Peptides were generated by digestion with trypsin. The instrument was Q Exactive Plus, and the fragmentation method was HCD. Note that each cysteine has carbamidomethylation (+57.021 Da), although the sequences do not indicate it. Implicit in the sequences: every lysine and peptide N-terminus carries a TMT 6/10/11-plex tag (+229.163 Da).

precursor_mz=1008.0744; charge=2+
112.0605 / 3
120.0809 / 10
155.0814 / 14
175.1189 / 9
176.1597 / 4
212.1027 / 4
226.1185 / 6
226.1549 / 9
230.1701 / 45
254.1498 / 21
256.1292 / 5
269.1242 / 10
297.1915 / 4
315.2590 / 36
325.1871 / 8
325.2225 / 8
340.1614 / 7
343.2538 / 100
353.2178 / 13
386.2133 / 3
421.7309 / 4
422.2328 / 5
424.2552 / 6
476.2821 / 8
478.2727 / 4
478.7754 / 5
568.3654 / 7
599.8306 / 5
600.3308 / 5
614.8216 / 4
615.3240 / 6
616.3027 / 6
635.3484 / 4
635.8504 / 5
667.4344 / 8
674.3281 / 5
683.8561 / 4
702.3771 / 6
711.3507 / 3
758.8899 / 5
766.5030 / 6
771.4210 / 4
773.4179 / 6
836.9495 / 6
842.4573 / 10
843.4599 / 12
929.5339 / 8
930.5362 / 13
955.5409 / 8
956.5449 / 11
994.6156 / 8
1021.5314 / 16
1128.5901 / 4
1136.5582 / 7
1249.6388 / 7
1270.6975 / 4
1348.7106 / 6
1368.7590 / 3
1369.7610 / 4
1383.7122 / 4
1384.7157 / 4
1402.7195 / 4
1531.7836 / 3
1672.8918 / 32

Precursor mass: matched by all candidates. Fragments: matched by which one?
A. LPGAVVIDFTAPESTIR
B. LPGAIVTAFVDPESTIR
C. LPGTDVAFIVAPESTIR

A, peptide LPGAVVIDFTAPESTIR. For the b and y ions, the match counts are 15 for A, 7 for B and 7 for C.

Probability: 0.99
Peak annotations:
ion	m/z
b1	343.25
tag ion	230.17
a1	315.26
y16	1672.89
y9	1021.53
PG internal	155.08
immonium F	120.08
y1	175.12
b8	994.62
y4	476.28
b5	667.43
PGAV internal	325.19
y11	1249.64
b4	568.37
y10	1136.56
y12	1348.71
y6	702.38
b6	766.50
y16^2	836.95
PGAVV internal	424.26
y7	773.42
PGA internal	226.12